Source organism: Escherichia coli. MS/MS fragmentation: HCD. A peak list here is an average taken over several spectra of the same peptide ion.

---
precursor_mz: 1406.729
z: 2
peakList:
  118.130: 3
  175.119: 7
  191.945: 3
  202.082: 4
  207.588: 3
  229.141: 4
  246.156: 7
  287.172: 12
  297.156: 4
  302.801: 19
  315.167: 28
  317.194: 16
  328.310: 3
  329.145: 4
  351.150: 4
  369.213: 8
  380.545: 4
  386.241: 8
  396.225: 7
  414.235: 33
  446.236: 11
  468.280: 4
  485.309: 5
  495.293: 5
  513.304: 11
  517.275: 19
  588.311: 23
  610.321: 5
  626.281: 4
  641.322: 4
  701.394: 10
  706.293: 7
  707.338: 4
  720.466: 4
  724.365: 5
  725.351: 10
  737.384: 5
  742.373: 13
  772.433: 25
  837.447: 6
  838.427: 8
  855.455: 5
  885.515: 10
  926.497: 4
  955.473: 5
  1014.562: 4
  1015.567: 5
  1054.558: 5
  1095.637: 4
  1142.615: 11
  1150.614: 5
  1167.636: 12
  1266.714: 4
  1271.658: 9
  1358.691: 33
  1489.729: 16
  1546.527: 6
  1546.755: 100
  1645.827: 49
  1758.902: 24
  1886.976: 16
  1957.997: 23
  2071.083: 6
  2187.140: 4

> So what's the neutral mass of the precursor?
Mass (neutral) 2811.443 Da, computed as (m/z − 1.00728) × 2.

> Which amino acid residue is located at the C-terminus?
Arginine (R)

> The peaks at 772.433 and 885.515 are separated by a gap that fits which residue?
The step is 113.082; leucine or isoleucine (L/I) has residue mass 113.084 and matches it.

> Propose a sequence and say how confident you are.
SGGLVVNDIAQLVGMSEQEIALAAEAAR - 99%

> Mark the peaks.
175.119 is y1+ | 246.156 is y2+ | 317.194 is y3+ | 446.236 is y4+ | 517.275 is y5+ | 588.311 is y6+ | 701.394 is y7+ | 772.433 is y8+ | 885.515 is y9+ | 1014.562 is y10+ | 1142.615 is y11+ | 1271.658 is y12+ | 1358.691 is y13+ | 1489.729 is y14+ | 1546.755 is y15+ | 1645.827 is y16+ | 1758.902 is y17+ | 1886.976 is y18+ | 1957.997 is y19+ | 2071.083 is y20+ | 202.082 is b3+ | 315.167 is b4+ | 414.235 is b5+ | 513.304 is b6+ | 742.373 is b8+ | 855.455 is b9+ | 926.497 is b10+ | 1054.558 is b11+ | 1167.636 is b12+ | 1266.714 is b13+ | 297.156 is b4-H2O+ | 396.225 is b5-H2O+ | 495.293 is b6-H2O+ | 610.321 is b7-NH3+ | 724.365 is b8-H2O+ | 725.351 is b8-NH3+ | 837.447 is b9-H2O+ | 838.427 is b9-NH3+ | 287.172 is a4+ | 386.241 is a5+ | 485.309 is a6+ | 329.145 is internal VND | 1015.567 is y10+ M+1

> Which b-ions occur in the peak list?
b3, b4, b5, b6, b8, b9, b10, b11, b12 and b13.

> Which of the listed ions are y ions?
y1, y2, y3, y4, y5, y6, y7, y8, y9, y10, y11, y12, y13, y14, y15, y16, y17, y18, y19 and y20.

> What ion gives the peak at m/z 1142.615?
The ion y11+ accounts for m/z 1142.615: the last 11 residues (QEIALAAEAAR), charge 1+.